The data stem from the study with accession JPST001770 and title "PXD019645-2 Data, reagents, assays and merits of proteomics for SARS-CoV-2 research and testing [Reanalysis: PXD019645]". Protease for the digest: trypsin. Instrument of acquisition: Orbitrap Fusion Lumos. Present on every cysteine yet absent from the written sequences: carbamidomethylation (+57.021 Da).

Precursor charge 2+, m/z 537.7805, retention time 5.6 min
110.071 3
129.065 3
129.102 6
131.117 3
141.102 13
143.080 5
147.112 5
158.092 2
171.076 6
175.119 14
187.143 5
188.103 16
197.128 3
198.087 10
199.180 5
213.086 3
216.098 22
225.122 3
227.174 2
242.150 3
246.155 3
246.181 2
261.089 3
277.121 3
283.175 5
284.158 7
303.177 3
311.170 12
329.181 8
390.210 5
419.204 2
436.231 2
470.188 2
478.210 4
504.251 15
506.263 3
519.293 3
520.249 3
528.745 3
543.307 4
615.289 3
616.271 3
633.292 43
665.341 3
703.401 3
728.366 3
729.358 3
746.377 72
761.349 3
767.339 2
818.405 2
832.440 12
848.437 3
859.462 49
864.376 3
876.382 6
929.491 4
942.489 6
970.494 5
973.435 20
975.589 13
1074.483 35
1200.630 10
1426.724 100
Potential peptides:
- NTLLENSQR - high
Chemical formula: C43H75N15O17 | Calculated monoisotopic mass: 1073.5465 Da | Error: -0.1 ppm | Explained intensity: 46% | Neutral mass: 1073.546 Da | Order not shown by the fragments: N1-T2
Matched peaks:
746.377: y6
859.462: y7
633.292: y5
216.098: b2
188.103: a2
504.251: y4
175.119: y1
311.170: b3-H2O
198.087: b2-H2O
329.181: b3
390.210: y3
199.180: int LL-CO
729.358: y6-NH3
616.271: y5-NH3
728.366: y6-H2O
615.289: y5-H2O
303.177: y2
158.092: y1-NH3
227.174: int LL